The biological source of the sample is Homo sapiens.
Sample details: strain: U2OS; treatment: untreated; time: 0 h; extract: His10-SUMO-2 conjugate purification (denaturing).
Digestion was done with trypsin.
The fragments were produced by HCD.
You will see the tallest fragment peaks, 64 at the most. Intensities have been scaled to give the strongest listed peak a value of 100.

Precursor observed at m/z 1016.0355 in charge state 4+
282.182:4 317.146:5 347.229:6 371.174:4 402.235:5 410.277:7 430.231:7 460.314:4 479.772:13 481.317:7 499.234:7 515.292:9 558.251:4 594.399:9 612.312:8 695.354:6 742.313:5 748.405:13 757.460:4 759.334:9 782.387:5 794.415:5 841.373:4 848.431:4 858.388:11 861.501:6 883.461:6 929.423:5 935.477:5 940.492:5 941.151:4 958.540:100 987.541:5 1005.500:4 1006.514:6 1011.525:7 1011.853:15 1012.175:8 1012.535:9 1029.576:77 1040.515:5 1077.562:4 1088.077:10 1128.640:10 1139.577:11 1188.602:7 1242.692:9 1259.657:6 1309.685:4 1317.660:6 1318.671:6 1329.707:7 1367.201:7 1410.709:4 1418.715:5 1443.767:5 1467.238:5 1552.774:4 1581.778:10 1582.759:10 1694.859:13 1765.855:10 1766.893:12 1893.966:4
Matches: {"TTNIAEETSKIETYIAKPALPGTSTNSNVAPLC[+57.0215]QITVK": "firm"}
Chemical formula: C176H294N46O61S
Bond coverage: 20 of 37
Precursor neutral mass: 4060.113 Da
Order taken from the database: T1-N3, A5-I11, P18-L20, P21-T25, C33-Q34, T36-K38
Fragment matches: 282.18 [internal-PAL]; 317.15 [b3]; 347.23 [y3]; 371.17 [internal-PLC[+57.0215]]; 402.24 [a4]; 410.28 [internal-IAKP]; 430.23 [b4]; 460.31 [y4]; 479.77 [y8++]; 499.23 [internal-PLC[+57.0215]Q]; 515.29 [y9++]; 558.25 [internal-PGTSTN]; 742.31 [b7-NH3]; 748.41 [y6]; 782.39 [b14-H2O++]; 861.50 [y7]; 883.46 [b16++]; 929.42 [b9-H2O]; 935.48 [y18-NH3++]; 940.49 [b27+++]; 958.54 [y8]; 1011.53 [b29+++]; 1011.85 [b29+++ M+1]; 1012.54 [y9-NH3]; 1029.58 [y9]; 1088.08 [b20++]; 1128.64 [y10]; 1188.60 [b11]; 1242.69 [y11]; 1309.69 [b25++]; 1317.66 [b12]; 1318.67 [b12 M+1]; 1329.71 [y12]; 1418.72 [b13]; 1443.77 [y13]; 1467.24 [b28++]; 1581.78 [b14]; 1694.86 [b15]; 1765.86 [b16]; 1893.97 [b17]